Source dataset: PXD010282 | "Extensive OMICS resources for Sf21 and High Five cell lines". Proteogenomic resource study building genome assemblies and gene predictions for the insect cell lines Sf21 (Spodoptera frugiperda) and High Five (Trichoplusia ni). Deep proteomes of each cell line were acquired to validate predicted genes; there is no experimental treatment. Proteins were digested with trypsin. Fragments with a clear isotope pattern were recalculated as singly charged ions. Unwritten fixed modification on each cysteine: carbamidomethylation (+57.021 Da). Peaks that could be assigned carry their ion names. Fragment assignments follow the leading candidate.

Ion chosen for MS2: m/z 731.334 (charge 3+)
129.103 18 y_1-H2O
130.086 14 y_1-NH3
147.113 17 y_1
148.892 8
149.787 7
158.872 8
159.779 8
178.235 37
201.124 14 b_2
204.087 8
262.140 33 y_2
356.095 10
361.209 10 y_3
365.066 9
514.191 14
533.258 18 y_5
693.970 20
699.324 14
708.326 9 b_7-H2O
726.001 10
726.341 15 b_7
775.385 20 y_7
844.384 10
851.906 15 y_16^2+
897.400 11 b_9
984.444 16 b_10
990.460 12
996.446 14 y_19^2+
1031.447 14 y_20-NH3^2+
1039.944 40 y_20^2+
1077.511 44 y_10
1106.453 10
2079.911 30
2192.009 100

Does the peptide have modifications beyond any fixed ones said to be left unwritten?
Yes. Modification(s): deamidation on N5.

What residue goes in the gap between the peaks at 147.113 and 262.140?
Measured gap 115.027 versus residue mass 115.027: a match to aspartate (D).

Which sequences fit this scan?
ISSSN(deam)HVGNSMSSQNKGDVDK
Confidence: probable
Next best: none

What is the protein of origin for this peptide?
RNA helicase (LOC113497171, A0A7E5VVL7, Trichoplusia ni), residues 7 to 27.

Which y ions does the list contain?
y1, y2, y3, y5, y7, y10, y16, y19 and y20.

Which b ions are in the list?
b2, b7, b9 and b10.

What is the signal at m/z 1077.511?
mz=1077.511; ion=y_10; description=the last 10 residues (SSQNKGDVDK), charge 1+